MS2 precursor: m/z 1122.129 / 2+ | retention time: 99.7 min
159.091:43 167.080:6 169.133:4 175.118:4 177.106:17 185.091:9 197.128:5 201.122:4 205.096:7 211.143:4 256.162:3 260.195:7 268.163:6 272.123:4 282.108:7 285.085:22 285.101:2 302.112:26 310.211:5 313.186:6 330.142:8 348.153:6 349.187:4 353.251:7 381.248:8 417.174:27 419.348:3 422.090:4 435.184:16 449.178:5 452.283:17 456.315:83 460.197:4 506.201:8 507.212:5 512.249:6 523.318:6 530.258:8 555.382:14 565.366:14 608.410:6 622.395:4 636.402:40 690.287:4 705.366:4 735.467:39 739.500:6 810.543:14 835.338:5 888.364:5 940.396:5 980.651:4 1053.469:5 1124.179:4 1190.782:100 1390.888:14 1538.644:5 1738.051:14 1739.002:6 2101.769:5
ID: GFWDPSYSIPLGIALAVPVLK
Confidence: 99%
Next best: -
Elemental formula: C110H167N23O27 | Calculated mass: 2242.2402 Da | Share of listed intensity explained: 67% | Bond coverage: 12 of 20 | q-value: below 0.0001 | Protein match: ATP synthase subunit b (PHATR_43841, B5Y4I1) | Species: Phaeodactylum tricornutum | Measured neutral mass: 2242.243 Da
Assignments: y(2) = 260.195; y(4) = 456.315; y(5) = 555.382; y(7) = 739.500; y(8) = 810.543; y(10) = 980.651; y(12) = 1190.782; y(14) = 1390.888; y(17) = 1738.051; b(2) = 205.096; b(4) = 506.201; b(6) = 690.287; b(8) = 940.396; b(9) = 1053.469; b(7)-H2O = 835.338; a(2) = 177.106; internal-PS-H2O = 167.080; internal-VP-CO = 169.133; internal-PS = 185.091; internal-VP = 197.128; internal-SI = 201.122; internal-IP = 211.143; internal-PLG = 268.163; internal-WD = 302.112; internal-PVL = 310.211; internal-PSY-H2O = 330.142; internal-PSY = 348.153; internal-IPLG = 381.248; internal-PSYS = 435.184; internal-FWD = 449.178; internal-PLGIA = 452.283; internal-PLGIAL = 565.366; W immonium = 159.091

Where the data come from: The biological material was derived from Phaeodactylum tricornutum. The study follows the in vivo localisation of fluorescently tagged iron starvation induced proteins in the diatom Phaeodactylum tricornutum under different iron sources and iron status. A global proteomic analysis compared iron-deficient cells with iron-deficient cells exposed to the siderophore-analogue gallium-desferrichrome (Ga(III)-DFCH) to identify cellular responses to siderophores. Sample details: material: cells. The protein sample was treated with trypsin for digestion. For these measurements the instrument was Q Exactive Plus.